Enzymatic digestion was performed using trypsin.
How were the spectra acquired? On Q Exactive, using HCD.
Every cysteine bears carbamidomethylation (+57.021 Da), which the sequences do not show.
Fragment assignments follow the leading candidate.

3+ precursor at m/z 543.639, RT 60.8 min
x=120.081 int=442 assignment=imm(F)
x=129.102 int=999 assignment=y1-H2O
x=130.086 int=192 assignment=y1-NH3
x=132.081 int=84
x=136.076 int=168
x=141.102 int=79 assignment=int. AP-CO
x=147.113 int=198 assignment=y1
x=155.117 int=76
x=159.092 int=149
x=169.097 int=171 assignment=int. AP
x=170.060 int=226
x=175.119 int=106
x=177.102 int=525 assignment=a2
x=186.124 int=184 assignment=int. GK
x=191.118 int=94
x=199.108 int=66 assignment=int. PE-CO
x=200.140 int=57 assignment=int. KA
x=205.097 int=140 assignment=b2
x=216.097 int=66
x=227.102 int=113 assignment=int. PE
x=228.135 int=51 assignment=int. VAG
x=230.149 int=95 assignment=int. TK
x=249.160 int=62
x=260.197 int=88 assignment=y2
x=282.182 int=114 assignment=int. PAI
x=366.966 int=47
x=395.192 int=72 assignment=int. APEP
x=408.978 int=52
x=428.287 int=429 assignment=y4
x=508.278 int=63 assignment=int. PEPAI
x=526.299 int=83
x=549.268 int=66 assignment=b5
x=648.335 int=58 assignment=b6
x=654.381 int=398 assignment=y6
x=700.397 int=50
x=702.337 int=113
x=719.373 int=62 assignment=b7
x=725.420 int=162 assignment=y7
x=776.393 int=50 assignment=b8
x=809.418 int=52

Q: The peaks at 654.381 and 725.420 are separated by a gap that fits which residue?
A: Here the gap is 71.039, a match for alanine (A) with its residue mass of 71.037.

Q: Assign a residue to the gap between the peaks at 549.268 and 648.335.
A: The residue mass of valine (V) is 99.068, which matches the gap of 99.067.

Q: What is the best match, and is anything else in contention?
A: GFTKDVAGKAPEPAIK
Match confidence: high
Runners-up: none in contention